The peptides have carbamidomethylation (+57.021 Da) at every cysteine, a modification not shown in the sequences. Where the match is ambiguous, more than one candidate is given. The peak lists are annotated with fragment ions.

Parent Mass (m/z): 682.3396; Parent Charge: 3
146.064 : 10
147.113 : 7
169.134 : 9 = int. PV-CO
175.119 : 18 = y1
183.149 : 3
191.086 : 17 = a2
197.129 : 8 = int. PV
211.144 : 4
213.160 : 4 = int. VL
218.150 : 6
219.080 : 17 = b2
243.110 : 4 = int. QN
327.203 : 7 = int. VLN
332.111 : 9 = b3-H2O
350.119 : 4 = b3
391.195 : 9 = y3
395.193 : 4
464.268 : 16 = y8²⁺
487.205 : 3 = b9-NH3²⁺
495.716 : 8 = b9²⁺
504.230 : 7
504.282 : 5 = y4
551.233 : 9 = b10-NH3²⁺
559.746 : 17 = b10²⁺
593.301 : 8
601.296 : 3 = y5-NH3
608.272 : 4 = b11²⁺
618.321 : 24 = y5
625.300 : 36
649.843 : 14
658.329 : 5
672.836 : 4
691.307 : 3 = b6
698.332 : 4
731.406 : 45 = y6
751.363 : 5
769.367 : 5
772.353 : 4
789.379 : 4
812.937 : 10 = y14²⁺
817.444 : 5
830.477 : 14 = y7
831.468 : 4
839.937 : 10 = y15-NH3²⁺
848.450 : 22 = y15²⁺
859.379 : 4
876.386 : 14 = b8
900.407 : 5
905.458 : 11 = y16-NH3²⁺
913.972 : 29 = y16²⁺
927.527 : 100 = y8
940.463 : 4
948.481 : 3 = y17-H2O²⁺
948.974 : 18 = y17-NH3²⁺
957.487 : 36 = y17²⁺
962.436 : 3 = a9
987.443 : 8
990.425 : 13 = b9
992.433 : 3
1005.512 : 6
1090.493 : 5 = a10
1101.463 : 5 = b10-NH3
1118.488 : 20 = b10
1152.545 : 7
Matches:
  MSMANRGQNQPVLNITN[+0.9840]R, secure
Mods: deamidation on N17
Chemical formula: C82H141N29O28S2
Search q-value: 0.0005
Protein: Carbamoyl-phosphate synthase [ammonia], mitochondrial (Cps1, Q8C196)
Protein positions: 311-328
Measured neutral mass: 2043.997 Da
Residues whose order the peaks leave open: N5-R6, G7-Q8, T16-N17

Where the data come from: Sample organism: Mus musculus. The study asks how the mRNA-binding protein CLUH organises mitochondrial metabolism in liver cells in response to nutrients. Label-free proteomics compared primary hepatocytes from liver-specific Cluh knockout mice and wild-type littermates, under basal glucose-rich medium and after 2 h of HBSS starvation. Recorded for this sample: material: primary hepatocytes; genotype: liver-specific Cluh knockout. The peptides result from digestion with trypsin. The peptide ions were fragmented by HCD; the mass spectrometer was Q Exactive.